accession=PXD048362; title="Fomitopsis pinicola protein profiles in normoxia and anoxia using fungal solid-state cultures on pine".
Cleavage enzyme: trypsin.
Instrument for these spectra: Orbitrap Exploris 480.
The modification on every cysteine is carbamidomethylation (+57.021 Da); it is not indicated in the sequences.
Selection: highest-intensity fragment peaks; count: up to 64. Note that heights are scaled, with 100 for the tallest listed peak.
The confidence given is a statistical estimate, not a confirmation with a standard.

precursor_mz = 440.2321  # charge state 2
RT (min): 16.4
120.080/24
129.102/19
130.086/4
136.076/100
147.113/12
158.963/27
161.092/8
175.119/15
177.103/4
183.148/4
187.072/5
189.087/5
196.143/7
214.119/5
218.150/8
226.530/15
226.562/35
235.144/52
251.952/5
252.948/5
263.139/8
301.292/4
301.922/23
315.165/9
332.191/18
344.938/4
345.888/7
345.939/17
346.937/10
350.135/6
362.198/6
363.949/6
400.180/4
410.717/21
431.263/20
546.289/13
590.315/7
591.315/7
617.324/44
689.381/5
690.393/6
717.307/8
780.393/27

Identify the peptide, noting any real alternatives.
VYADVNAK (99%)

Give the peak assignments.
136.076 -> imm(Y), 235.144 -> a2, 617.324 -> y6, 780.393 -> y7, 431.263 -> y4, 129.102 -> y1-H2O, 332.191 -> y3, 546.289 -> y5, 147.113 -> y1, 315.165 -> y3-NH3, 263.139 -> b2, 218.150 -> y2, 350.135 -> internal YAD, 187.072 -> internal AD, 214.119 -> internal VN, 400.180 -> internal ADVN, 130.086 -> y1-NH3

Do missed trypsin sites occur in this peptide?
Missed cleavages: none.

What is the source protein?
Casein kinase II subunit alpha (DAEQUDRAFT_760881, A0A165UGQ5, Daedalea quercina), residues 12 to 19; it is shared, with other genes numbering 1.